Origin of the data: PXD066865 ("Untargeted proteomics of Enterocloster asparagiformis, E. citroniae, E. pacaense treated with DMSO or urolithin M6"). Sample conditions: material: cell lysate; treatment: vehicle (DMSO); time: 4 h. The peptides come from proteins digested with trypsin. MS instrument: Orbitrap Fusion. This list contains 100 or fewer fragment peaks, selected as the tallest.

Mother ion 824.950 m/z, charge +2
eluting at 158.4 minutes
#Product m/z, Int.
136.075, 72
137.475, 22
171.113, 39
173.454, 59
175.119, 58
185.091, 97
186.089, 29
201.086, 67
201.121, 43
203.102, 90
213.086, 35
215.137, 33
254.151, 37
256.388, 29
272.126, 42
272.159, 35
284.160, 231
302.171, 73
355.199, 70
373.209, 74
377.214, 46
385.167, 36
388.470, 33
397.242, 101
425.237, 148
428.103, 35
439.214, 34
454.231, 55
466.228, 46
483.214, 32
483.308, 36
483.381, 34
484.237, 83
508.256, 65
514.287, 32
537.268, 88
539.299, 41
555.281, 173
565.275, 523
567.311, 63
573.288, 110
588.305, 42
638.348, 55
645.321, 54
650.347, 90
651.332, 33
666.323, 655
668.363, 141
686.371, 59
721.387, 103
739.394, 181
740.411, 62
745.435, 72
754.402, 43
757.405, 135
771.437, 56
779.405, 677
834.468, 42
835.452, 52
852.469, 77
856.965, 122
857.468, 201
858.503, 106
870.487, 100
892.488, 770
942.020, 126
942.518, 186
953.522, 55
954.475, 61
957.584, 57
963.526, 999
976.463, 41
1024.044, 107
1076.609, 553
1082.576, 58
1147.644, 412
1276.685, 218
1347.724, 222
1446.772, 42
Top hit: TTVAEALALITGMTTR (99%)
Elemental formula: C70H125N19O24S
Share of listed intensity explained: 71%
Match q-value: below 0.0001
Protein match: Elongation factor G (ABID13_001107, A0A3E2VL23)
Residues: 23-38
Organism: Enterocloster citroniae
Measured neutral mass: 1647.885 Da
Assigned peaks: y1 = 175.119; y3 = 377.214; y4 = 508.256; y5 = 565.275; y6 = 666.323; y7 = 779.405; y8 = 892.488; y9 = 963.526; y10 = 1076.609; y11 = 1147.644; y12 = 1276.685; y13 = 1347.724; b2 = 203.102; b3 = 302.171; b4 = 373.209; b6 = 573.288; b7 = 686.371; b8 = 757.405; b9 = 870.487; b2-H2O = 185.091; b3-H2O = 284.160; b4-H2O = 355.199; b5-H2O = 484.237; b6-H2O = 555.281; b7-H2O = 668.363; b8-H2O = 739.394; b9-H2O = 852.469; int VA = 171.113; int AE = 201.086; int TV = 201.121; int IT = 215.137; int TVA-H2O = 254.151; int TVA = 272.159